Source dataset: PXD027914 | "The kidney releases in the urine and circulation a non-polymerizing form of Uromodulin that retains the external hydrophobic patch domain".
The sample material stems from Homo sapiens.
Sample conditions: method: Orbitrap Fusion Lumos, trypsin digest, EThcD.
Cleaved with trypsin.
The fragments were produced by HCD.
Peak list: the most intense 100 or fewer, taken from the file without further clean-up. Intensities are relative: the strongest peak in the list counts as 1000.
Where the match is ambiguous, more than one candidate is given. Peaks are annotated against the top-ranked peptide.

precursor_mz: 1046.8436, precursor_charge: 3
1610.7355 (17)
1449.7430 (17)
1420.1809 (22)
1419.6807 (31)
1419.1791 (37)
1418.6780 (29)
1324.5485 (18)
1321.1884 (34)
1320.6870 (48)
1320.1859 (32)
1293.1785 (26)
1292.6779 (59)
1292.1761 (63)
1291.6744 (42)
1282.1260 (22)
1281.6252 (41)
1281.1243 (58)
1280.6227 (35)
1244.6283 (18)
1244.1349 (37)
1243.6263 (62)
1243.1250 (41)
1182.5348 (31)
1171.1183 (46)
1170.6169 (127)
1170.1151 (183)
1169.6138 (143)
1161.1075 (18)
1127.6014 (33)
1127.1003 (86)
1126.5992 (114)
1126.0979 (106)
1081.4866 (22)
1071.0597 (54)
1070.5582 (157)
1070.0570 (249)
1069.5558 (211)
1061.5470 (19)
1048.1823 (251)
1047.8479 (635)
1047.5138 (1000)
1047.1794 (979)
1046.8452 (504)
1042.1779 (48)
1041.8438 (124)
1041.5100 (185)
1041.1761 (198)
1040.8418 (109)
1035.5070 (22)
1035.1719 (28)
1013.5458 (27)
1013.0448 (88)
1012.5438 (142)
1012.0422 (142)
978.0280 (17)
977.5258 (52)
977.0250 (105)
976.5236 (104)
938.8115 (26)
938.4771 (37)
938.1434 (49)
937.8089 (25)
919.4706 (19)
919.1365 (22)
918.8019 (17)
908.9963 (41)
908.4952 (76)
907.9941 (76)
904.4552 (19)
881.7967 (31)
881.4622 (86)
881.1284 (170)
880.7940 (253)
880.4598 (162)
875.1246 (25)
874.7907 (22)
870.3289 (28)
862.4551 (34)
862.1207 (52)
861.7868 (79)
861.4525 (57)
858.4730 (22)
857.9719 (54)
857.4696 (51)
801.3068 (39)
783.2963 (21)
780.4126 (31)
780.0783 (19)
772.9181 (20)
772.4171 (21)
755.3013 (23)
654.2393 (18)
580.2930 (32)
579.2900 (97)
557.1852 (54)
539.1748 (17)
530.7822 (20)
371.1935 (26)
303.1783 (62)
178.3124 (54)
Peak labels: [(1047.5138, "prec^3 M+2"), (1047.1794, "prec^3 M+1"), (1047.8479, "prec^3 M+3"), (1046.8452, "prec^3"), (1070.0570, "y(18)^2 M+1"), (1069.5558, "y(18)^2"), (1041.1761, "prec-H2O^3 M+1"), (1041.5100, "prec-H2O^3 M+2"), (1170.1151, "y(20)^2 M+1"), (1070.5582, "y(18)^2 M+2"), (1169.6138, "y(20)^2"), (1012.0422, "y(17)^2"), (1012.5438, "y(17)^2 M+1"), (1170.6169, "y(20)^2 M+2"), (1041.8438, "prec-H2O^3 M+3"), (1126.5992, "y(19)^2 M+1"), (1040.8418, "prec-H2O^3"), (1126.0979, "y(19)^2"), (977.0250, "y(16)^2 M+1"), (976.5236, "y(16)^2"), (579.2900, "y(4)"), (1013.0448, "y(17)^2 M+2"), (1127.1003, "y(19)^2 M+2"), (908.4952, "y(15)^2 M+1"), (907.9941, "y(15)^2"), (1292.1761, "y(22)^2 M+1"), (303.1783, "y(2)"), (1292.6779, "y(22)^2 M+2"), (1281.1243, "b(24)^2 M+1"), (557.1852, "b(6)"), (1071.0597, "y(18)^2 M+3"), (857.9719, "y(14)^2 M+1"), (977.5258, "y(16)^2 M+2"), (857.4696, "y(14)^2"), (938.1434, "y(25)^3 M+1"), (1320.6870, "y(23)^2 M+1"), (1171.1183, "y(20)^2 M+3"), (1291.6744, "y(22)^2"), (908.9963, "y(15)^2 M+2"), (1281.6252, "b(24)^2 M+2"), (801.3068, "b(8)"), (938.4771, "y(25)^3 M+2"), (1419.1791, "b(26)^2 M+1"), (1280.6227, "b(24)^2"), (1321.1884, "y(23)^2 M+2"), (1127.6014, "y(19)^2 M+3"), (1320.1859, "y(23)^2"), (580.2930, "y(4) M+1"), (1419.6807, "b(26)^2 M+2"), (1418.6780, "b(26)^2"), (870.3289, "b(9)-H2O"), (1013.5458, "y(17)^2 M+3"), (938.8115, "y(25)^3 M+3"), (1293.1785, "y(22)^2 M+3"), (371.1935, "internal QLE"), (937.8089, "y(25)^3"), (1282.1260, "b(24)^2 M+3"), (858.4730, "y(14)^2 M+2"), (1420.1809, "b(26)^2 M+3"), (772.4171, "y(12)^2"), (783.2963, "b(8)-H2O"), (772.9181, "y(12)^2 M+1"), (530.7822, "y(8)^2"), (904.4552, "y(7)"), (1324.5485, "b(13)"), (1161.1075, "y(20)-NH3^2"), (654.2393, "b(7)"), (539.1748, "b(6)-H2O"), (978.0280, "y(16)^2 M+3")]
ID: (pyro)-QSEGDGPFSIDAHTGLLQLERPLDFEQR - very strong, 99%
PTMs: cyclisation to pyroglutamate on the N-terminus | Calculated monoisotopic mass: 3137.5054 Da | Precursor mass error: +1.1 ppm | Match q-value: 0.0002 | Protein match: Protocadherin-16 (DCHS1, Q96JQ0) | Observed mass: 3137.509 Da | Residues whose order the peaks leave open: Q1-E3, G4-D5, G15-L16, L17-E20, P22-D24, F25-E26, Q27-R28